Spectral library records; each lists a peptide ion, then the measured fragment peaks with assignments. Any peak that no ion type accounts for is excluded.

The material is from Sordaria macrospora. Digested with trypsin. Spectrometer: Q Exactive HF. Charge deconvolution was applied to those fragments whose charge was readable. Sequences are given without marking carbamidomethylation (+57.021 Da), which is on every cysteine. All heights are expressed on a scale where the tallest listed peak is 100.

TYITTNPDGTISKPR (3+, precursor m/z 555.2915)
- 84.0814(15.2) imm. K-NH3
- 86.0971(100.0) imm. L/I
- 87.0562(8.0) imm. N
- 136.0760(39.5) imm. Y
- 175.1200(20.0) y1
- 237.1237(59.4) a2
- 265.1181(22.2) b2
- 272.1731(6.3) y2
- 485.7692(15.9) y9^2+
- 487.2978(9.2) y4
- 758.4458(16.5) y7
- 873.4849(4.1) y8
- 970.5334(29.0) y9
Match confidence: 0.99

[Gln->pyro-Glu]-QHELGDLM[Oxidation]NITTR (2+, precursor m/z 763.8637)
- 110.0720(7.4) imm. H
- 175.1199(13.4) y1
- 197.1284(3.0) internal IT-H2O
- 215.1393(3.0) internal IT
- 221.1040(27.4) a2
- 249.0985(76.1) b2
- 350.1440(12.0) a3
- 377.2166(19.5) y3
- 378.1412(100.0) b3
- 463.2290(10.6) a4
- 491.2262(18.2) b4
- 548.2458(7.8) b5
- 604.3468(10.1) y5
- 663.2681(20.3) b6
- 731.8648(5.6) p-CH4SO^2+
- 751.3804(9.2) y6
- 776.3563(6.7) b7
- 800.4662(13.1) y7-CH4SO
- 864.4503(12.7) y7
- 915.4855(8.0) y8-CH4SO
- 972.5142(34.8) y9-CH4SO
- 979.4912(7.1) y8
- 1036.5072(46.5) y9
- 1085.5995(15.8) y10-CH4SO
- 1149.5989(15.2) y10
- 1214.6439(9.7) y11-CH4SO
- 1278.6403(9.0) y11
Match confidence: 0.99